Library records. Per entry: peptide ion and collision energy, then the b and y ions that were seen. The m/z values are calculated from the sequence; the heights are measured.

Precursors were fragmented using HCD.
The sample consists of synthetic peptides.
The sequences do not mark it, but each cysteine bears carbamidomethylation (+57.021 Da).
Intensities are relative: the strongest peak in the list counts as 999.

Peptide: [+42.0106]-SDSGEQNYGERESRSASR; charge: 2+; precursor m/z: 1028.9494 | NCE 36
175.119=360 (y1)
245.077=30 (b2)
262.151=70 (y2)
332.109=130 (b3)
333.188=120 (y3)
389.130=160 (b4)
420.220=330 (y4)
518.173=180 (b5)
539.273=30 (y9++)
567.784=50 (y10++)
576.321=40 (y5)
646.231=20 (b6)
649.316=110 (y11++)
663.353=200 (y6)
706.337=60 (y12++)
760.274=50 (b7)
770.367=240 (y13++)
792.396=90 (y7)
819.343=90 (b14++)
834.888=20 (y14++)
862.859=40 (b15++)
863.399=60 (y15++)
906.915=999 (y16++)
923.338=80 (b8)
941.894=659 (b17++)
948.497=30 (y8)
964.428=30 (y17++)
1265.503=90 (b11)
1394.546=110 (b12)
1481.578=20 (b13)

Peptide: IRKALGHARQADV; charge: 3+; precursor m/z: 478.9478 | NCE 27
118.086=136 (y1)
233.113=85 (y2)
291.708=34 (b5++)
388.748=525 (b7++)
398.707=254 (y7++)
424.267=102 (b8++)
427.217=85 (y8++)
483.759=34 (y9++)
502.317=51 (b9++)
566.346=68 (b10++)
582.409=51 (b5)
583.325=51 (y11++)
588.310=102 (y5)
601.865=271 (b11++)
639.430=136 (b6)
659.379=999 (b12++)
796.406=34 (y7)
853.427=34 (y8)

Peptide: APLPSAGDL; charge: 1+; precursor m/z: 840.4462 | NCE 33
132.102=10 (y1)
169.097=190 (b2)
247.129=60 (y2)
282.181=70 (b3)
304.150=40 (y3)
375.187=80 (y4)
379.234=40 (b4)
462.219=70 (y5)
466.266=30 (b5)
537.303=40 (b6)
559.272=999 (y6)
594.325=20 (b7)
672.356=60 (y7)
709.352=40 (b8)
769.409=30 (y8)